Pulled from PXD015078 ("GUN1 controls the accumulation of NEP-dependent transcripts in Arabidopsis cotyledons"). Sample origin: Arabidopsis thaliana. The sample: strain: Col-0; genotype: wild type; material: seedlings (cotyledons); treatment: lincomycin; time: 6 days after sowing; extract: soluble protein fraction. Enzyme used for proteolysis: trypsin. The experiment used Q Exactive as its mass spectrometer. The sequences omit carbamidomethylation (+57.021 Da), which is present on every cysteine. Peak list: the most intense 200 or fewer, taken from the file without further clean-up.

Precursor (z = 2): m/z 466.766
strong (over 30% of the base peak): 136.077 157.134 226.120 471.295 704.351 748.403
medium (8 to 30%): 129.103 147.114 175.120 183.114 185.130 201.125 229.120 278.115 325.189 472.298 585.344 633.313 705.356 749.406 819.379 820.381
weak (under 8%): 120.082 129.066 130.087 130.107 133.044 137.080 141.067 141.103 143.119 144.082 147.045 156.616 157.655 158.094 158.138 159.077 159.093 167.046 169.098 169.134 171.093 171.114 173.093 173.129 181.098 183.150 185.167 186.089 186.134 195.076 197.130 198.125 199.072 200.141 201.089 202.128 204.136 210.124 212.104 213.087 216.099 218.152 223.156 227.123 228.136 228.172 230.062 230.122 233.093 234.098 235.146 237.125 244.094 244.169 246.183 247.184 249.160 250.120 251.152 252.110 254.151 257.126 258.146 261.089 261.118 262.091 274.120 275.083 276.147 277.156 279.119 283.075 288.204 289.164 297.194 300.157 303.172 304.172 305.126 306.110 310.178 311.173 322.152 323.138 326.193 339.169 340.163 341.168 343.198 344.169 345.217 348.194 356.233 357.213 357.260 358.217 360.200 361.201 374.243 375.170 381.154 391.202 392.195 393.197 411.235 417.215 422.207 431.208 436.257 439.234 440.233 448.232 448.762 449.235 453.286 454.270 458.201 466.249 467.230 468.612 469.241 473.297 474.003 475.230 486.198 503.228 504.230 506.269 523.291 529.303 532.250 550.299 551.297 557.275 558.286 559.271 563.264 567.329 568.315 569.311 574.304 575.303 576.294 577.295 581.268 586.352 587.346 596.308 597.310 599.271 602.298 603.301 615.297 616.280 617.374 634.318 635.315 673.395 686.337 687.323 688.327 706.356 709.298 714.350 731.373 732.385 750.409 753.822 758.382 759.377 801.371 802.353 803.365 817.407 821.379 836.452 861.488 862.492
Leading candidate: AIYNPQVK (0.99)
Modifications: none | Calculated mass: 931.5127 Da | Intensity explained: 64% | Observed mass: 931.517 Da | Cleavage: one end was not made by the enzyme | Order taken from the database: none
Assigned peaks: a2 = 157.134; y4 = 471.295; y6 = 748.403; imm(Y) = 136.077; int(PQ) = 226.120; int(PQV) = 325.189; y6 M+1 = 749.406; b2 = 185.130; y4 M+1 = 472.298; y5 = 585.344; int(YN) = 278.115; y1 = 147.114; y1-H2O = 129.103; y2 = 246.183; a2 M+1 = 158.138; int(YNPQ) = 503.228; int(NPQ) = 340.163; y1-NH3 = 130.087; y5-NH3 = 568.315; y6 M+2 = 750.409; int(NPQV) = 439.234; int(IY-CO) = 249.160; y5 M+1 = 586.352; y3 = 374.243; imm(Y) M+1 = 137.080; int(PQV) M+1 = 326.193; y3-NH3 = 357.213; int(PQ-CO) = 198.125; int(PQ) M+1 = 227.123; int(YN-CO) = 250.120; y4 M+2 = 473.297; y6-NH3 = 731.373; y3-H2O = 356.233; y4-H2O = 453.286; y4-NH3 = 454.270; int(YNPQ) M+1 = 504.230; int(YN) M+1 = 279.119; y7 = 861.488; y2-H2O = 228.172; int(IY) = 277.156; int(YNP) = 375.170; b3 = 348.194; int(QV) = 228.136; b2 M+1 = 186.134; int(NP) = 212.104; int(NPQV) M+1 = 440.233; int(IYN) = 391.202; int(QV-CO) = 200.141; y3-NH3 M+1 = 358.217; y7 M+1 = 862.492; y2 M+1 = 247.184; int(NPQ) M+1 = 341.168; y1-H2O M+1 = 130.107